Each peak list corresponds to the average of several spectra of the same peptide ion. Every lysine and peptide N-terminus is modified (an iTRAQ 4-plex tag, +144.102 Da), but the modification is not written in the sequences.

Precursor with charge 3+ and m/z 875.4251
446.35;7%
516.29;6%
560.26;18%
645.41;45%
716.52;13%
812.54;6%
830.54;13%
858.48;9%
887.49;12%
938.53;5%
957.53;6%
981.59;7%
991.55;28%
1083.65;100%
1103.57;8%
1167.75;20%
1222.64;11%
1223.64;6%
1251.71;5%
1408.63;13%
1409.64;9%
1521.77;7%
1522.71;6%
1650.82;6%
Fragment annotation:
645.41  y5
716.52  y6
830.54  y7
887.49  y8
1103.57  y10
446.35  b3
560.26  b4
1222.64  b10
1408.63  b12
1521.77  b13
1650.82  b14
1083.65  b20++
1167.75  b22++
812.54  y7-H2O
957.53  y9-NH3
981.59  b18-H2O++
1223.64  b10 isotope
1409.64  b12 isotope
1522.71  b13 isotope
Interpretation: MGINPIM(ox)M(ox)SAGELESGNAGEPAK (high)
Monoisotopic mass: 2623.2535 Da | Bond coverage: 12 of 22 | Protein match: Ribulose bisphosphate carboxylase/oxygenase activase, chloroplastic (RCA, P10896) | Residues: 182-204 | Residues whose order the peaks leave open: M1-I3, P5-A10, G11-E12, G19-E20, P21-A22

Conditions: Sampled organism(s): Arabidopsis thaliana. Fragmentation used: CID. Low-resolution MS/MS; allow 0.5 m/z on fragment masses.